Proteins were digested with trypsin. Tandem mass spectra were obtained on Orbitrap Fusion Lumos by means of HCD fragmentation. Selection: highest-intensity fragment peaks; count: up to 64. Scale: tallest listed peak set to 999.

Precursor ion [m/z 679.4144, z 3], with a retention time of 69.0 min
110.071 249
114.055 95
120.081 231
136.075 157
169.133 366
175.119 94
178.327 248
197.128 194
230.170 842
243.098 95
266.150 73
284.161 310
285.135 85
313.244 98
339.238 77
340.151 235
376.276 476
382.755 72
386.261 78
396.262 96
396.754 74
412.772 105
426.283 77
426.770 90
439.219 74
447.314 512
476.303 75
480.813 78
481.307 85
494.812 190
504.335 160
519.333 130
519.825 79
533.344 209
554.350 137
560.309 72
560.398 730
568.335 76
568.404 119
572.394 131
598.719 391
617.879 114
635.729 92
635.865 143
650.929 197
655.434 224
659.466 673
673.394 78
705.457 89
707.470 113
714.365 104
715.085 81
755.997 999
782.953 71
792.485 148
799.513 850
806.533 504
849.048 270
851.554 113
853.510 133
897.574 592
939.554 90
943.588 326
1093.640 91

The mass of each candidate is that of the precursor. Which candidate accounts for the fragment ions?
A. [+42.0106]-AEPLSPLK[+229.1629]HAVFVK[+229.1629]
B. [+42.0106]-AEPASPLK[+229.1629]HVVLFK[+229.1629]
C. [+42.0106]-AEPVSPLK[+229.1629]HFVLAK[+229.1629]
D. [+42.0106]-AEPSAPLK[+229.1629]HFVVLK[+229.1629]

C fits best.

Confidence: very high
Ion assignments: 376.276 (y_1) | 447.314 (y_2) | 560.398 (y_3) | 659.466 (y_4) | 806.533 (y_5) | 943.588 (y_6) | 650.929 (y_7^2+) | 707.470 (y_8^2+) | 755.997 (y_9^2+) | 799.513 (y_10^2+) | 849.048 (y_11^2+) | 897.574 (y_12^2+) | 598.719 (y_12^3+) | 114.055 (b_1) | 243.098 (b_2) | 340.151 (b_3) | 439.219 (b_4) | 1093.640 (b_8) | 169.133 (int(PV-CO)) | 197.128 (int(PV)) | 266.150 (int(PVS-H2O)) | 284.161 (int(PVS)) | 285.135 (int(HF)) | 568.404 (int(PLK[+229.1629])) | 655.434 (int(SPLK[+229.1629])) | 705.457 (int(PLK[+229.1629]H)) | 851.554 (int(PVSPLK[+229.1629])) | 110.071 (immonium H) | 120.081 (immonium F) | 230.170 (cleaved tag)